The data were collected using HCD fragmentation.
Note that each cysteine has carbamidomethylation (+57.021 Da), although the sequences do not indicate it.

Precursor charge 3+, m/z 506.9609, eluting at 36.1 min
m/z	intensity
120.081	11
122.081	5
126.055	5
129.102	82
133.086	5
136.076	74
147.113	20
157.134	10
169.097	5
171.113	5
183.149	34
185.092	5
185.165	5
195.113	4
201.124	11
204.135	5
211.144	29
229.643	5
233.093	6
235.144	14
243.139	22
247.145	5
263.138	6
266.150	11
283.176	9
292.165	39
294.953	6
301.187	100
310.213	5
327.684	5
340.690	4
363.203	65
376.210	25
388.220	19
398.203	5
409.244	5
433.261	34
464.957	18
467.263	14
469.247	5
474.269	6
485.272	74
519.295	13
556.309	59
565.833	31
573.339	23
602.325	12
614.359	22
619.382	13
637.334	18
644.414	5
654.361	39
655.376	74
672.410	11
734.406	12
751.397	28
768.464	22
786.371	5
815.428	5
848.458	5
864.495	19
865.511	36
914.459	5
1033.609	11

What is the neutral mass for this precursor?
Applying (m/z − 1.00728) × 3 yields 1517.861 Da.

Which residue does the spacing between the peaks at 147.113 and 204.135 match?
With a residue mass of 57.021, glycine (G) matches the gap of 57.022.

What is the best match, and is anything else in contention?
YKPPPAPLVAPSPGK
Posterior probability: 99%

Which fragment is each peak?
129.10 = y(1)-H2O | 136.08 = imm. Y | 147.11 = y(1) | 169.10 = internal PA | 171.11 = internal VA | 183.15 = internal PL-CO | 185.09 = internal PS | 195.11 = b(3)^2+ | 204.14 = y(2) | 211.14 = internal PL | 243.14 = y(5)^2+ | 266.15 = internal PPA | 283.18 = y(3)-H2O | 292.17 = b(2) | 301.19 = y(3) | 310.21 = internal PLV | 327.68 = b(6)^2+ | 363.20 = internal PPPA | 376.21 = b(7)^2+ | 388.22 = y(4) | 433.26 = y(9)^2+ | 467.26 = y(5)-H2O | 469.25 = b(4)-NH3 | 485.27 = y(5) | 556.31 = y(6) | 565.83 = y(12)^2+ | 573.34 = internal PPPAPL | 614.36 = y(13)^2+ | 637.33 = b(6)-NH3 | 654.36 = b(6) | 655.38 = y(7) | 768.46 = y(8) | 864.50 = b(8) | 865.51 = y(9) | 1033.61 = y(11)

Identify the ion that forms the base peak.
m/z 301.187 corresponds to y(3), i.e. the last 3 residues (PGK), charge 1+.

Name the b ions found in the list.
b2, b3, b6, b7 and b8.

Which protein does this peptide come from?
Chromobox protein homolog 6 (CBX6, O95503), residues 235 to 249.

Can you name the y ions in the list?
y1, y2, y3, y4, y5, y6, y7, y8, y9, y11, y12 and y13.